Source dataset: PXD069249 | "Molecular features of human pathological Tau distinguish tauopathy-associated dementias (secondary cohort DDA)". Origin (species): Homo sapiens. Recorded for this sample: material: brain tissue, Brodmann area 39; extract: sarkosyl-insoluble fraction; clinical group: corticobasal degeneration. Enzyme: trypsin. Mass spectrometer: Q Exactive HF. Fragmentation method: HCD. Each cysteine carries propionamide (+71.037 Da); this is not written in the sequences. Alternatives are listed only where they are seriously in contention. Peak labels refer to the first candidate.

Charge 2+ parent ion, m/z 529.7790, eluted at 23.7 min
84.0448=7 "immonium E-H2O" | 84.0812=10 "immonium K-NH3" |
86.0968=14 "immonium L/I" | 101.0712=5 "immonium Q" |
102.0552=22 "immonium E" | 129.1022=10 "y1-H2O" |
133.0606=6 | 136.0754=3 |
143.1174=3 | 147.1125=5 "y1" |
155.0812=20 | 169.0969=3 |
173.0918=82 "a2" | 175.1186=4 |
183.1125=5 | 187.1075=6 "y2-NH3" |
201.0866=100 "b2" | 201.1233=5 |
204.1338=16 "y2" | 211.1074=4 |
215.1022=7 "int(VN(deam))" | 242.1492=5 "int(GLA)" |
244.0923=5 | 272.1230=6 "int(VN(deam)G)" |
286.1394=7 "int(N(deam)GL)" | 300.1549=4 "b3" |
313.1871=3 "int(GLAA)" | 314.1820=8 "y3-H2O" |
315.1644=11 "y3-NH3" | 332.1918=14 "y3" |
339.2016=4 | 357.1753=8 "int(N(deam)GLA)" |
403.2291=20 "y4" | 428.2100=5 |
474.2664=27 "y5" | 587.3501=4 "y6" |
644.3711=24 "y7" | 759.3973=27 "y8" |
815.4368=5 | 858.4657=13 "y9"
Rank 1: AEVN(deam)GLAAQGK
Conf.: 99%
Other contenders: none found
Calculated mass: 1057.5404 Da
Intensity explained: 87%
Precursor neutral mass: 1057.543 Da
Residues the ladder does not order: A1-E2